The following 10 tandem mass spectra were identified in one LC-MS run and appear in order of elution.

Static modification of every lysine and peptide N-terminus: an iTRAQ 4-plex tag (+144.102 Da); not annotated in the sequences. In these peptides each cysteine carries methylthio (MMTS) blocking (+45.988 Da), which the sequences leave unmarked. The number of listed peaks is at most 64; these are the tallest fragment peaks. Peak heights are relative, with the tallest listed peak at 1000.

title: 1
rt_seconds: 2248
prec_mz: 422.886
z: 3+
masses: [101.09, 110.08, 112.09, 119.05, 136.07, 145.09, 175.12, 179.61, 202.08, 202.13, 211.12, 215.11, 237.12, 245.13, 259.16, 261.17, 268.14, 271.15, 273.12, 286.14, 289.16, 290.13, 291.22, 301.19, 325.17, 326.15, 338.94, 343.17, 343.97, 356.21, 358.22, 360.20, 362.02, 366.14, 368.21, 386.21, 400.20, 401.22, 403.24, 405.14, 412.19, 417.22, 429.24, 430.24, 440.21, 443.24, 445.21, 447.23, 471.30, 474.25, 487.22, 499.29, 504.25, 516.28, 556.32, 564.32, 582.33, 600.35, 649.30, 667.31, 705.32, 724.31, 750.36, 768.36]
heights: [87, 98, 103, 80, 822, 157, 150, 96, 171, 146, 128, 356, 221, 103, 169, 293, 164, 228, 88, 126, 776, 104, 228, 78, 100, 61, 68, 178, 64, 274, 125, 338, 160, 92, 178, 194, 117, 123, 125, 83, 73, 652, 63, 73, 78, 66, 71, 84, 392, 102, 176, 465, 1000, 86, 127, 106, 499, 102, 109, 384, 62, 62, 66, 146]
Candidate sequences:
* GSPITYSGGARG (firm)
Molecular formula: C51[13C]3H87N16[15N]O18
Peaks accounted for:
360.20	y4
417.22	y5 +G
504.25	y6 +S
667.31	y7 +Y
768.36	y8 +T
202.13	b1 +G
289.16	b2 +S
386.21	b3 +P
499.29	b4 +I
600.35	b5 +T
215.11	y2-NH3
343.17	y4-NH3
487.22	y6-NH3
649.30	y7-H2O
750.36	y8-H2O
271.15	b2-H2O
368.21	b3-H2O
582.33	b5-H2O
261.17	a2
358.22	a3
471.30	a4
202.08	SGG internal
273.12	SGGA internal
112.09	imm R-NH3
136.07	imm Y

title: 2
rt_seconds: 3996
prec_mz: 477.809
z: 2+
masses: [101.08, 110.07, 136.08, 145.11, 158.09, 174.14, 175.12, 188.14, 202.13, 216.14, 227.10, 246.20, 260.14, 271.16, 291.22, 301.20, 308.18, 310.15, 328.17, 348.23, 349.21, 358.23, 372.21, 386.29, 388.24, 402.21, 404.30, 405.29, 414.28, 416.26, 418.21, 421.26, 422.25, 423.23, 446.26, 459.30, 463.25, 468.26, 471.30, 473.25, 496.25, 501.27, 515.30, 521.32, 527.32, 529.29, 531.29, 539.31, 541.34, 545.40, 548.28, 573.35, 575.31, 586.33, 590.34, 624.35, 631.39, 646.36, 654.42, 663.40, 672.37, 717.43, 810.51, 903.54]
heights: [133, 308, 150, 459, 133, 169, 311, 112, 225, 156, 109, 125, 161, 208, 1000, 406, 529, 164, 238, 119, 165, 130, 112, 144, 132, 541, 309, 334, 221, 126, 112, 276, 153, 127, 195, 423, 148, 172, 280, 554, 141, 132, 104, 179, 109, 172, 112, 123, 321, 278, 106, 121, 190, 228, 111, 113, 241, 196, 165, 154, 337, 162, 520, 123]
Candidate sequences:
* GVIGPVLR (firm)
Molecular formula: C41[13C]3H79N12[15N]O10 | From protein: Dihydrolipoyl dehydrogenase (DN052_02205, A0A2W1KHK0)
Peaks accounted for:
175.12	y1 +R
541.34	y5
654.42	y6 +I
202.13	b1 +G
301.20	b2 +V
414.28	b3 +I
471.30	b4 +G
174.14	a1
386.29	a3

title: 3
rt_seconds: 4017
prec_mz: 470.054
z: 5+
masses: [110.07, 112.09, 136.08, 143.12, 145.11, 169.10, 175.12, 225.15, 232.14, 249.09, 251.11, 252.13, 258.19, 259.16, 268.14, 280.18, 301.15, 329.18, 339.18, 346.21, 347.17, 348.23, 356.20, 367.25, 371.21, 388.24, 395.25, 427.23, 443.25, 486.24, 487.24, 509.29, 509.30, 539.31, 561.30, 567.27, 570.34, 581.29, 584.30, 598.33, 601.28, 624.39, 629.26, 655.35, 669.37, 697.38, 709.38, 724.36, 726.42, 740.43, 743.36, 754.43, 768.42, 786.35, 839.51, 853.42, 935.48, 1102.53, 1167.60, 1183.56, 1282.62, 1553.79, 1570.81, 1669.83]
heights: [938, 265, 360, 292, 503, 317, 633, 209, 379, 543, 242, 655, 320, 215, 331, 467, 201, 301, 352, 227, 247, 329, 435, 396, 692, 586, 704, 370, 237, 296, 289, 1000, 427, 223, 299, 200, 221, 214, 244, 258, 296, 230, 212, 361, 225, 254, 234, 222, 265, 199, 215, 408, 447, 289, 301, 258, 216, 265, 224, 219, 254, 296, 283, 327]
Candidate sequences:
* IHNPAVAQRLEGLGQDDGRR (good)
Molecular formula: C95[13C]3H164N35[15N]O31 | From protein: 5-methyltetrahydropteroyltriglutamate--homocysteine methyltransferase (metE, B5ELU7)
Peaks accounted for:
175.12	y1 +R
388.24	y3 +GR
487.24	y9++
1102.53	y10 +E
1570.81	y14
258.19	b1 +I
395.25	b2 +H
509.30	b3 +N
371.21	y3-NH3
486.24	y4-NH3
786.35	y7-NH3
1553.79	y14-NH3
367.25	a2
356.20	AQR internal
110.07	imm H
112.09	imm R-NH3
145.11	tag ion

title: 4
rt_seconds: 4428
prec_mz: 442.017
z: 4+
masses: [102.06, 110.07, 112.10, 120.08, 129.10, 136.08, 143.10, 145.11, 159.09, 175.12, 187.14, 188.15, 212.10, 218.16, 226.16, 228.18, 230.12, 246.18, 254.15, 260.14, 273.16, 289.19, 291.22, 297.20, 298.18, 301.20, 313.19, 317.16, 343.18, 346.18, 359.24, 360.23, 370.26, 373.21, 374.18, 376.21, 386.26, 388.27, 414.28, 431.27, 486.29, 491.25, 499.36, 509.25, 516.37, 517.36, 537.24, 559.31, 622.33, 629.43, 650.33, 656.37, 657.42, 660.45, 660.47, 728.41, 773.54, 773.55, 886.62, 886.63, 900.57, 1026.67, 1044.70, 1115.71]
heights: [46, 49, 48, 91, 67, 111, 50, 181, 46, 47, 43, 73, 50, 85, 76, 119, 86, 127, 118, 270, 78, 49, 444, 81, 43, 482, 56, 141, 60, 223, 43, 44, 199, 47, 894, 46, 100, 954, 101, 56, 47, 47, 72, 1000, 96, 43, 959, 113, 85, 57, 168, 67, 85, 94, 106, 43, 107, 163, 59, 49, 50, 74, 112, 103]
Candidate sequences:
* DGGYIAGTIIKPK (firm)
Molecular formula: C73[13C]9H137N18[15N]3O21 | From protein: Ribulose bisphosphate carboxylase (DN052_15030, A0A2W1KBX3)
Peaks accounted for:
291.22	y1 +K
388.27	y2 +P
660.47	y3 +K
773.55	y4 +I
886.63	y5 +I
1044.70	y7 +GT
260.14	b1 +D
317.16	b2 +G
374.18	b3 +G
537.24	b4 +Y
650.33	b5 +I
370.26	y2-H2O
346.18	a3
509.25	a4
136.08	imm Y
145.11	tag ion

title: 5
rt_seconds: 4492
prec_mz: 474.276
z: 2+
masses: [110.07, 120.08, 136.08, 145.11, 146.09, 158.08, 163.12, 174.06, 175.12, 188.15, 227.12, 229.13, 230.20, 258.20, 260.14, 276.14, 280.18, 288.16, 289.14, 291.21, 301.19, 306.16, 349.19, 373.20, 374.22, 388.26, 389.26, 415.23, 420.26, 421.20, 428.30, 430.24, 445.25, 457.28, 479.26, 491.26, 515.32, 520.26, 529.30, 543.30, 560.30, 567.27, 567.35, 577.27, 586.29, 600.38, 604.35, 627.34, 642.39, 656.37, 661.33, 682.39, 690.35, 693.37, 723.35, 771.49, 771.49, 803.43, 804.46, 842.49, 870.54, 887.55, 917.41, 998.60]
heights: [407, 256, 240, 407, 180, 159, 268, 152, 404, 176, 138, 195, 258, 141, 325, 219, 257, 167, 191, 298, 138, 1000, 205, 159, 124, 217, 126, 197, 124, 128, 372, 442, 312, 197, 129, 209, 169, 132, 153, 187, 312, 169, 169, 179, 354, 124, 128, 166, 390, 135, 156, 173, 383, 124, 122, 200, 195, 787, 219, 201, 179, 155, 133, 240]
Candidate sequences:
* LLGVDMR (good)
Molecular formula: C38[13C]3H74N11[15N]O11S
Peaks accounted for:
175.12	y1 +R
306.16	y2 +M
520.26	y4 +VD
577.27	y5 +G
289.14	y5++
690.35	y6 +L
428.30	b3 +LLG
642.39	b5 +VD
230.20	a1
145.11	tag ion

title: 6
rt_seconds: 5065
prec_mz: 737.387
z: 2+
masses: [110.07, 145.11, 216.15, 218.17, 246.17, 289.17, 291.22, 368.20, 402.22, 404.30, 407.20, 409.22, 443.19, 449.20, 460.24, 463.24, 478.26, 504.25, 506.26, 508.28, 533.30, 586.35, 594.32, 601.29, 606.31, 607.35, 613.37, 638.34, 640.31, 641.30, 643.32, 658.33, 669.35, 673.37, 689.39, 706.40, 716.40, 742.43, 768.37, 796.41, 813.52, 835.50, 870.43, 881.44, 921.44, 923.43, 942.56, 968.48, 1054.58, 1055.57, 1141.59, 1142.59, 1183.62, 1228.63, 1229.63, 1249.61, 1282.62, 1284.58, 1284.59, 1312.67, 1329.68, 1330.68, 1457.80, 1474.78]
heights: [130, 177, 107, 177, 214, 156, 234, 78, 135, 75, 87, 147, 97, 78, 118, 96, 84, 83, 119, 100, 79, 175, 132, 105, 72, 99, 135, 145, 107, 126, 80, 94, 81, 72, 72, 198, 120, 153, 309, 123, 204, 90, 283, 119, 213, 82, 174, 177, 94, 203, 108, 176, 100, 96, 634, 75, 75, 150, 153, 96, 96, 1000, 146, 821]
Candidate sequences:
* TSSGYQIFAVTR (good)
Molecular formula: C63[13C]3H104N17[15N]O20 | From protein: Peptidylprolyl isomerase (DN052_02395, A0A2W1K5D3)
Peaks accounted for:
1054.58	y9
1141.59	y10 +S
1228.63	y11 +S
640.31	b5
768.37	b6 +Q
881.44	b7 +I
689.39	y6-NH3
606.31	y11-NH3++
1282.62	b11-NH3
145.11	tag ion

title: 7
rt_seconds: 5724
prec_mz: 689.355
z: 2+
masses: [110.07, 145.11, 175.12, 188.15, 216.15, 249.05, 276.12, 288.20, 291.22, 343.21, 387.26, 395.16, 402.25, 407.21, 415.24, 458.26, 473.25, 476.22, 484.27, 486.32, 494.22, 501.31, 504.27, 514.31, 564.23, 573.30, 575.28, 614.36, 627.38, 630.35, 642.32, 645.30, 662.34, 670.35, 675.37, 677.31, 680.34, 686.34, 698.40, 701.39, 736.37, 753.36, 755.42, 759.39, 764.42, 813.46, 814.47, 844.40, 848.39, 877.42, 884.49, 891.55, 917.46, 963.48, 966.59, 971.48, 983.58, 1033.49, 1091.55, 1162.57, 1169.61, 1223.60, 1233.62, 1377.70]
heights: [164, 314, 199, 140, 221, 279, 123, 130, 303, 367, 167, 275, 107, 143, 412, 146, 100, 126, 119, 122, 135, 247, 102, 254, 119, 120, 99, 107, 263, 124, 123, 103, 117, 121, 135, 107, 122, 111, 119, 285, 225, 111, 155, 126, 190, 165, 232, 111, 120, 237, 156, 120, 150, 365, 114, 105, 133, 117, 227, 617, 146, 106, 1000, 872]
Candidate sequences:
* AAQCLAEVGAVR (firm)
Molecular formula: C54[13C]3H100N17[15N]O17S2 | From protein: 4-diphosphocytidyl-2-C-methyl-D-erythritol kinase (ispE, A0A2W1KEK4)
Peaks accounted for:
175.12	y1 +R
402.25	y4 +GAV
501.31	y5 +V
630.35	y6 +E
701.39	y7 +A
814.47	y8 +L
963.48	y9 +C
1091.55	y10 +Q
1162.57	y11 +A
415.24	b3 +AAQ
564.23	b4 +C
677.31	b5 +L
877.42	b7 +AE
1033.49	b9 +VG
473.25	y9-H2O++
188.15	a1
1377.70	prec

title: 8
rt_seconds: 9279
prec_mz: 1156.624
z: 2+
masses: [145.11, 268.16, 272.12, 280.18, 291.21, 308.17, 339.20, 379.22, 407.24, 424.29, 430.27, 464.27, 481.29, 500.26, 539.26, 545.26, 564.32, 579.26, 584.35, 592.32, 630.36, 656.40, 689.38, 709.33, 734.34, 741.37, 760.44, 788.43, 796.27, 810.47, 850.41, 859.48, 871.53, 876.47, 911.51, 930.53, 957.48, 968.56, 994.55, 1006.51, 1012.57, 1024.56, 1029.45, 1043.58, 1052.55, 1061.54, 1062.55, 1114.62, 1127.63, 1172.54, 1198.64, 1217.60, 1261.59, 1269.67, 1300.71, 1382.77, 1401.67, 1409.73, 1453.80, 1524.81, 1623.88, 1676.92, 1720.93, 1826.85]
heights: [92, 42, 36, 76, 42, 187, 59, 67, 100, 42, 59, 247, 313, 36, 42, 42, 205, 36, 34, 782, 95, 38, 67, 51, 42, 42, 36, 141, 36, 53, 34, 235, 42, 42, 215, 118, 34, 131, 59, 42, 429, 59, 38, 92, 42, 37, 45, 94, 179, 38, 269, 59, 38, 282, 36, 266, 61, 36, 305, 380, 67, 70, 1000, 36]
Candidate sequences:
* YVGQPVAALAADTPALAEAALR (firm)
Molecular formula: C101[13C]3H170N27[15N]O31 | From protein: Xanthine dehydrogenase family protein molybdopterin-binding subunit (DN052_03615, A0A2W1KS46)
Peaks accounted for:
430.27	y4
630.36	y6 +AE
1012.57	y10
1127.63	y11 +D
1198.64	y12 +A
1269.67	y13 +A
1382.77	y14 +L
1453.80	y15 +A
1524.81	y16 +A
1623.88	y17 +V
1720.93	y18 +P
407.24	b2 +YV
464.27	b3 +G
592.32	b4 +Q
689.38	b5 +P
788.43	b6 +V
859.48	b7 +A
930.53	b8 +A
1043.58	b9 +L
1114.62	b10 +A
1300.71	b12 +AD
994.55	y10-H2O
280.18	a1
564.32	a4
760.44	a6
268.16	PVA internal
272.12	AEA internal

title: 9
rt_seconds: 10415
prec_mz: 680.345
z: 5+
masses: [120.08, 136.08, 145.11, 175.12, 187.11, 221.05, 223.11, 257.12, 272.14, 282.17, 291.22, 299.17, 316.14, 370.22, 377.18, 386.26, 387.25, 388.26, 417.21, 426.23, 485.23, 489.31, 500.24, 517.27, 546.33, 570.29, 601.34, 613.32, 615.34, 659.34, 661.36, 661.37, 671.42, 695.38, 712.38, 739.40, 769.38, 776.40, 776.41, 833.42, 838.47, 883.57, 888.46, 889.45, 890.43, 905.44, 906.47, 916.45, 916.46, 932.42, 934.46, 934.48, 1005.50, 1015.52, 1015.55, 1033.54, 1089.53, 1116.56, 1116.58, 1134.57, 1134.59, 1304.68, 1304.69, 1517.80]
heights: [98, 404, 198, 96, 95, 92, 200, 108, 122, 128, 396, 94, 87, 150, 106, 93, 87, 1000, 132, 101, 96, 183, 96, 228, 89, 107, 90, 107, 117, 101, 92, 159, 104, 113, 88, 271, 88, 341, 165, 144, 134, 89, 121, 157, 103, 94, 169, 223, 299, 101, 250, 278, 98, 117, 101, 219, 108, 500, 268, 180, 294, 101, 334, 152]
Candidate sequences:
* KEDDGTVTIGMTSYACALAGQIVSYTPK (good)
Molecular formula: C139[13C]9H241N34[15N]3O47S3 | From protein: Glycine cleavage system H protein (gcvH, A0A2W1KMN8)
Peaks accounted for:
291.22	y1 +K
388.26	y2 +P
489.31	y3 +T
739.40	y5 +SY
370.22	y5++
838.47	y6 +V
661.37	b3 +KED
776.41	b4 +D
833.42	b5 +G
417.21	b5++
934.48	b6 +T
1033.54	b7 +V
517.27	b7++
1134.59	b8 +T
1304.69	b10 +IG
916.46	b6-H2O
1015.52	b7-H2O
1116.58	b8-H2O
615.34	b9-H2O++
906.47	a6
257.12	AGQ internal
136.08	imm Y
145.11	tag ion

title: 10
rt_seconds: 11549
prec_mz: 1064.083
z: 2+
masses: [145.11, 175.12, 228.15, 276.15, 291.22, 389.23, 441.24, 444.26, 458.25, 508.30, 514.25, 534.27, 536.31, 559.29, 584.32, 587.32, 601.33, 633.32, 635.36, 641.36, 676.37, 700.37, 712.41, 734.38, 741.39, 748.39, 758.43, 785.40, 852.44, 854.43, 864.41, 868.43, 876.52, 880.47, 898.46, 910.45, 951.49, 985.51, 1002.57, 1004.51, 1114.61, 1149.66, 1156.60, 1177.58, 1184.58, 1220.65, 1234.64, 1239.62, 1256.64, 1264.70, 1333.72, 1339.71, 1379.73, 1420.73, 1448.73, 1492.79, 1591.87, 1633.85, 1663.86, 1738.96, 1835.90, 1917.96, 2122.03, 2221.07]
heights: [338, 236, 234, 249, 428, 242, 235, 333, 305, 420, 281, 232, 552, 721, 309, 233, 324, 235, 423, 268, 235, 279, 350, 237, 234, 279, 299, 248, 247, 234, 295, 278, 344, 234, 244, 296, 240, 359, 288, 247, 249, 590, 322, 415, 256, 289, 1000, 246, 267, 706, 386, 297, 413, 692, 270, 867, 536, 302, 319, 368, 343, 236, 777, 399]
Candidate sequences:
* MLFVLDDFGTLTGLITAR (good)
Molecular formula: C95[13C]3H159N22[15N]O27S | From protein: CBS domain-containing protein (DN052_15490, A0A2W1KKT3)
Peaks accounted for:
175.12	y1 +R
1149.66	y11
1264.70	y12 +D
1379.73	y13 +D
1492.79	y14 +L
1591.87	y15 +V
1738.96	y16 +F
276.15	b1 +M
389.23	b2 +L
536.31	b3 +F
635.36	b4 +V
508.30	a3
145.11	tag ion

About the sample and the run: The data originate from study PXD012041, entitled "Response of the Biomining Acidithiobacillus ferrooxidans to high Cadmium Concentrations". Taxon: Acidithiobacillus ferrooxidans ATCC 53993. Recorded for this sample: strain: ATCC 53993; material: cells; itraq mix: control (114), adapted to 100 mM CdSO4 (115), 60 min shock in 75 mM CdSO4 (116). The sample was digested using trypsin. MS/MS acquired on TripleTOF 5600.